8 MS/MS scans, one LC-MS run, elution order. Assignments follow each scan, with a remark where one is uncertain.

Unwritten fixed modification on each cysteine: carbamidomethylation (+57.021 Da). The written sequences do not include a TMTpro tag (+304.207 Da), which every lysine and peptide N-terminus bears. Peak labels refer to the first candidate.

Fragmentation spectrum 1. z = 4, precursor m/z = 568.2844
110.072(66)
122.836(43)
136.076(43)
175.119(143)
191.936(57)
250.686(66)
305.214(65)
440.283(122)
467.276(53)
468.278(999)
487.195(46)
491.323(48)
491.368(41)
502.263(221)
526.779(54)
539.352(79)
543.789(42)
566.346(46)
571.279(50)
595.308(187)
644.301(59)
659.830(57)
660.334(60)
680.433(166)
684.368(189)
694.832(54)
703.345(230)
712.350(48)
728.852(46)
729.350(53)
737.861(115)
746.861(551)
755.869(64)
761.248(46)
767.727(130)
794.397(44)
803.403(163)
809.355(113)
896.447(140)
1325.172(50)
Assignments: y1 +R 175.12; y4 +PTE 502.26; y10++ 644.30; b1 +Y 468.28; b3 +VL 680.43; y5-H3PO4 571.28; y6-H3PO4 684.37; y8-H3PO4 896.45; y9-H3PO4++ 526.78; y10-H3PO4++ 595.31; y11-H3PO4++ 659.83; y12-H3PO4++ 703.35; y13-H3PO4++ 746.86; y14-H3PO4++ 803.40; a1 440.28; a2 539.35; precursor-H3PO4++++ 543.79; Imm-H 110.07; Imm-Y 136.08; whole tag 305.21; y11-H3PO4++ isotope 660.33
Likeliest peptide: YVLSSQ[+0.9840]HRPDIS[+79.9663]PTER (prob. 90%)
Elemental formula: C89[13C]7H154N25[15N]2O34P
Precursor neutral mass: 2269.108 Da
Order taken from the database: V2-L3, S4-Q6, H7-S12, P13-E15

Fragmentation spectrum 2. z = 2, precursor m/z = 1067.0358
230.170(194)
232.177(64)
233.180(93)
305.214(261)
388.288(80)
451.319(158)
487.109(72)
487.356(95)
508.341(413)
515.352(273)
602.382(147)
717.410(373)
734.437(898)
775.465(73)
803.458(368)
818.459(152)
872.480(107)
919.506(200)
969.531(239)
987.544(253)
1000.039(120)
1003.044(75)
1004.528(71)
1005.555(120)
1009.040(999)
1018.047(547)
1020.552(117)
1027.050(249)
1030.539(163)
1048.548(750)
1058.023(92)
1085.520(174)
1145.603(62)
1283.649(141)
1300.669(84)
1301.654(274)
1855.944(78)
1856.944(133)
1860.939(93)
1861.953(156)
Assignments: y1 +K 451.32; y2 +G 508.34; y4 +PE 734.44; y7 +PSS[+79.9663] 1085.52; b2 +PL 515.35; b3 +S 602.38; b4 +D 717.41; b5 +T 818.46; b6 +T 919.51; b7 +E 1048.55; b8 +P 1145.60; y5-H3PO4 803.46; y7-H3PO4 987.54; b7-H2O 1030.54; b10-H3PO4 1301.65; a2 487.36; a7 1020.55; precursor-H3PO4++ 1018.05; precursor-H2O++ 1058.02; whole tag 305.21
Likeliest peptide: PLSDTTEPSS[+79.9663]PEGK (prob. 95%)
Elemental formula: C76[13C]14H148N17[15N]4O35P
Precursor neutral mass: 2132.057 Da
Order taken from the database: P1-L2, S9-S10, P11-E12

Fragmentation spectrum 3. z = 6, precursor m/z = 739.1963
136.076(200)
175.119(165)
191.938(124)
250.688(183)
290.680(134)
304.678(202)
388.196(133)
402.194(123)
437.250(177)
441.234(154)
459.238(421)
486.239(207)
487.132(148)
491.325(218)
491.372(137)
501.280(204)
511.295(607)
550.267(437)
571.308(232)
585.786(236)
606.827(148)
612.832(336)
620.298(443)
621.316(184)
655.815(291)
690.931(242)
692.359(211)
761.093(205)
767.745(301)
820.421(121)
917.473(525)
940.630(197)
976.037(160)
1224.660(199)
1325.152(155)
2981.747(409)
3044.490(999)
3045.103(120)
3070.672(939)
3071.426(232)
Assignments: y1 +R 175.12; y5 621.32; y6 +A 692.36; y7 +Q 820.42; y8 +P 917.47; y8++ 459.24; y11 +PPL 1224.66; y11++ 612.83; b4++ 402.19; b6++ +PA 486.24; b7++ +Q 550.27; b8++ +A 585.79; b2-H3PO4 511.30; b3-H3PO4++ 304.68; b6-H3PO4++ 437.25; b7-H3PO4++ 501.28; b9-H3PO4++ 620.30; b10-H3PO4++ 655.82; Imm-Y 136.08
Likeliest peptide: HS[+79.9663]PPPAQAS[+79.9663]AVSYSPTLVQAVVIHHS[+79.9663]PPLPQAATHHR (prob. 50%) / HS[+79.9663]PPPAQAS[+79.9663]AVSYS[+79.9663]PTLVQAVVIHHSPPLPQAATHHR (prob. 20%) / HS[+79.9663]PPPAQASAVSYS[+79.9663]PTLVQAVVIHHS[+79.9663]PPLPQAATHHR (prob. 5%) / something else (prob. 25%)
Precursor neutral mass: 4429.134 Da

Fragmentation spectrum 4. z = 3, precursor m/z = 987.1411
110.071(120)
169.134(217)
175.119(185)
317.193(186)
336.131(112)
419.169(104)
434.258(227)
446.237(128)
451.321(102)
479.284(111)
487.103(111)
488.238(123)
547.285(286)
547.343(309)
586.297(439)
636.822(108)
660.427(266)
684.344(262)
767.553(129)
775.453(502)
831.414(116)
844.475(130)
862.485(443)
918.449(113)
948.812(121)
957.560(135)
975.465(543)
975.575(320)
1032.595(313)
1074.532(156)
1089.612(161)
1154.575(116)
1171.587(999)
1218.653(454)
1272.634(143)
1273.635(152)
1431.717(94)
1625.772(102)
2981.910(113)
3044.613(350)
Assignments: y1 +R 175.12; y3 +AA 317.19; y4 +E 446.24; y5 +T 547.29; y6 +H 684.34; y7 +F 831.41; y8 +S 918.45; y9 +G 975.47; y9++ 488.24; y10 +V 1074.53; y11 +P 1171.59; y11++ 586.30; y12 +T 1272.63; y12++ 636.82; b1 +E 434.26; b2 +L 547.34; b3 +L 660.43; b4 +N[+0.9840] 775.45; b5-H3PO4 844.48; b6-H3PO4 957.56; Imm-H 110.07; y12 isotope 1273.64
Likeliest peptide: ELLN[+0.9840]S[+79.9663]LGGESSGGTTPVGSFHTEAAR (prob. 90%)
Elemental formula: C116[13C]7H197N32[15N]2O48P
Precursor neutral mass: 2958.401 Da
Order taken from the database: S5-T14

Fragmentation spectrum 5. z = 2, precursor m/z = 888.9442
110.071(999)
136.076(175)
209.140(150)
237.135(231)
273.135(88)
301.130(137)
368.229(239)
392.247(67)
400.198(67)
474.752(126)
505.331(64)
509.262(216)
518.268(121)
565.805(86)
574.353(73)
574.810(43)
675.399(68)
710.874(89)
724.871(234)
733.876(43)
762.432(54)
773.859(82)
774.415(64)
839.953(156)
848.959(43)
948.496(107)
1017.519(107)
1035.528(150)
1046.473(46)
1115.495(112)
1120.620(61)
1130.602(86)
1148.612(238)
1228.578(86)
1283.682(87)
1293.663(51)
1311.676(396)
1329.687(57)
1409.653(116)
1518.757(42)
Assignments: y3 +HVL 368.23; b1 +S 392.25; b2 +L 505.33; b7 1046.47; b10 +SLY 1409.65; b11++ +H 773.86; b3-H3PO4 574.35; b4-H3PO4 675.40; b5-H3PO4 762.43; b7-H3PO4 948.50; b8-H3PO4 1035.53; b8-H2O 1115.50; b9-H3PO4 1148.61; b9-H2O 1228.58; b10-H3PO4 1311.68; b11-H3PO4++ 724.87; precursor-H3PO4++ 839.95; HV-CO internal 209.14; HV internal 237.14; YH-CO internal 273.14; YH internal 301.13; YHV internal 400.20; Imm-H 110.07; Imm-Y 136.08
Likeliest peptide: SLS[+79.9663]TSGESLYHVL (prob. 80%) / SLST[+79.9663]SGESLYHVL (prob. 10%) / SLSTS[+79.9663]GESLYHVL (prob. 10%)
Precursor neutral mass: 1775.874 Da

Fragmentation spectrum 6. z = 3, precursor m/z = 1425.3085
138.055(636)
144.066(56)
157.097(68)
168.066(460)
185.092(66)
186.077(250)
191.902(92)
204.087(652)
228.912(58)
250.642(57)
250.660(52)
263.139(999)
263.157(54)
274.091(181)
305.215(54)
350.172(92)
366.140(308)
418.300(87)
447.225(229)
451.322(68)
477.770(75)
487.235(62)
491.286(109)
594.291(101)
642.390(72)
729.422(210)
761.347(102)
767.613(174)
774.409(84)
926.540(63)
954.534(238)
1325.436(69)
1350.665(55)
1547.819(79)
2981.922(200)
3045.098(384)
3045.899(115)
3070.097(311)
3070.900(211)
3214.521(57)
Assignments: y2 +PF 263.14; y3 +S 350.17; y4 +P 447.23; b1 +L 418.30; b3 +SH 642.39; b4 +S 729.42; b6 +PQ 954.53; b6++ 477.77; b12 1547.82; b12++ 774.41; a6 926.54; PPNLGD internal 594.29; whole tag 305.22
Likeliest peptide: LSHSPQPPNLGDPVEHLSETSGDSLEAM[+15.9949]S[+79.9663]EGEVPSPF (prob. 15%) / LSHSPQPPNLGDPVEHLSETSGDS[+79.9663]LEAM[+15.9949]SEGEVPSPF (prob. 15%) / LSHSPQPPNLGDPVEHLSETS[+79.9663]GDSLEAM[+15.9949]SEGEVPSPF (prob. 10%) / LSHSPQPPNLGDPVEHLS[+79.9663]ETSGDSLEAM[+15.9949]SEGEVPSPF (prob. 10%) / something else (prob. 50%)
Precursor neutral mass: 4272.904 Da

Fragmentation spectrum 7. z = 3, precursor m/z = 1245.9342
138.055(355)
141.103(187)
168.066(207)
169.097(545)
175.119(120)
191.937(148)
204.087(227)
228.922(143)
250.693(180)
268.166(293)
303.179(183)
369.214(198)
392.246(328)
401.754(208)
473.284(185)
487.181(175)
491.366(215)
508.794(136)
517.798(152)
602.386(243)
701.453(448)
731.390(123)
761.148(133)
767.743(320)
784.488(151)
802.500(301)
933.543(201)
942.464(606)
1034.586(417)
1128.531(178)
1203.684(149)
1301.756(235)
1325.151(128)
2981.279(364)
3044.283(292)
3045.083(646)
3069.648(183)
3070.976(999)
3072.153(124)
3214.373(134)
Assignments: y1 +R 175.12; y2 +Q 303.18; y4 +AV 473.28; y8 942.46; y10 +GE 1128.53; b1 +S 392.25; b3 +PL 602.39; b4 +V 701.45; b5 +T 802.50; b6 +M 933.54; b7 +T 1034.59; b10 +PAV 1301.76; b5-H2O 784.49; PAV internal 268.17; TPAV internal 369.21
Likeliest peptide: SPLVTMTPAVPAVT[+79.9663]PVDEESSDGEPDQEAVQR (prob. 40%) / SPLVTMTPAVPAVTPVDEES[+79.9663]SDGEPDQEAVQR (prob. 25%) / SPLVTMTPAVPAVTPVDEESS[+79.9663]DGEPDQEAVQR (prob. 25%)
Precursor neutral mass: 3734.781 Da

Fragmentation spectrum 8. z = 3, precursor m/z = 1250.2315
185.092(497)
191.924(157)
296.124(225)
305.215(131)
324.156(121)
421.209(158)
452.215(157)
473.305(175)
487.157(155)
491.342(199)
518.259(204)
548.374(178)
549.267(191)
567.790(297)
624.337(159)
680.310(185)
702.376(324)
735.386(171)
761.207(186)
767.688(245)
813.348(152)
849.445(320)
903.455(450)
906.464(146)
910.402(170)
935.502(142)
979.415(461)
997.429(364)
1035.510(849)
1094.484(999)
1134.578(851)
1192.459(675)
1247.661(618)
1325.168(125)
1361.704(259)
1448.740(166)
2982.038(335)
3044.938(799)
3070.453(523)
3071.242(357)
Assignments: y10 1192.46; b2 +PA 473.31; b5 +GGD 702.38; b6 +F 849.45; b7 +G 906.46; b8 +E 1035.51; b9 +V 1134.58; b10 +L 1247.66; b11 +N 1361.70; b12 +S 1448.74; y2-H3PO4 185.09; y9-H3PO4 997.43; y10-H3PO4 1094.48; EPP internal 324.16; EPPP internal 421.21; PPEQ internal 452.22; PPPEQ internal 549.27; PPPEQM internal 680.31; whole tag 305.22
Likeliest peptide: PAGGDFGEVLNSTANATSTMTTEPPPEQMTES[+79.9663]P (prob. 85%) / something else (prob. 15%)
Elemental formula: C148[13C]7H244N37[15N]2O62PS2
Precursor neutral mass: 3747.673 Da
Order taken from the database: P1-A2, G3-D5, T13-E23, P24-P33

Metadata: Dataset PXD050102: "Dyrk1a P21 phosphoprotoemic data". Material from Mus musculus was analysed. Whole brains snap-frozen, trypsin-digested, fractionated by solid-phase extraction; phosphopeptides enriched by site-specific antibody immunoaffinity (protein A beads); LC-MS/MS on Orbitrap Fusion. Experimental condition: material: whole brain; time: postnatal day 21; extract: phosphopeptide immunoaffinity enrichment. Protein cleavage by trypsin. Mass spectrometer: Orbitrap Fusion. Fragmentation method: HCD.